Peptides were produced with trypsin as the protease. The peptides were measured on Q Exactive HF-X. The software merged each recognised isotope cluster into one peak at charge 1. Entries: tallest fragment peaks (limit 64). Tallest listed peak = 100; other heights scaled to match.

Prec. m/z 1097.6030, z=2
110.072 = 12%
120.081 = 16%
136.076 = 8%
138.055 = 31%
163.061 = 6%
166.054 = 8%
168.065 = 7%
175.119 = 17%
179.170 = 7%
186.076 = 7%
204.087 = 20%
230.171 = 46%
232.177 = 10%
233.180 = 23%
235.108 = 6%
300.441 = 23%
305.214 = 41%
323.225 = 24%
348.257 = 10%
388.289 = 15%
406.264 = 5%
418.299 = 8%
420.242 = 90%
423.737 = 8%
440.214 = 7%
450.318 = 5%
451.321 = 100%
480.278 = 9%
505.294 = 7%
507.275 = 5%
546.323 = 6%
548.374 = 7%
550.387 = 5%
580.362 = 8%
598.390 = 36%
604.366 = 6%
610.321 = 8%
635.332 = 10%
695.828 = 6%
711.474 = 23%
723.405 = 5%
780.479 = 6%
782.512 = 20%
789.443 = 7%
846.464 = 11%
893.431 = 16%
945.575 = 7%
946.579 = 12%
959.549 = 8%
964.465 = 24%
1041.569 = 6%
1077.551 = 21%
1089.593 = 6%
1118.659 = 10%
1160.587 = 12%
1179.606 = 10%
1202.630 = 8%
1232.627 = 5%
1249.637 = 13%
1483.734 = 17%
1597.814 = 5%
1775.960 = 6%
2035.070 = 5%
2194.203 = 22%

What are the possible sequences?
[TMTpro]-N[Deamidated]SQSGNALTAYALFK[TMTpro]
Match confidence: 0.99

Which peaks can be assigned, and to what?
120.081,Imm-F
136.076,Imm-Y
235.108,internal AY
305.214,whole tag
420.242,b1
451.321,y1
507.275,b2
598.390,y2
635.332,b3
711.474,y3
782.512,y4
893.431,b6
945.575,y5
964.465,b7
1077.551,b8
1160.587,b9-18
1249.637,b10
1483.734,b12
2194.203,p

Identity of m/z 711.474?
Ion y3 is the peak at m/z 711.474: the last 3 residues (LFK), charge 1+.

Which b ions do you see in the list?
b1, b2, b3, b6, b7, b8, b10 and b12.

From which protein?
Protein FAM210A (FAM210A, Q96ND0), residues 181 to 195.

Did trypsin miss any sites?
No.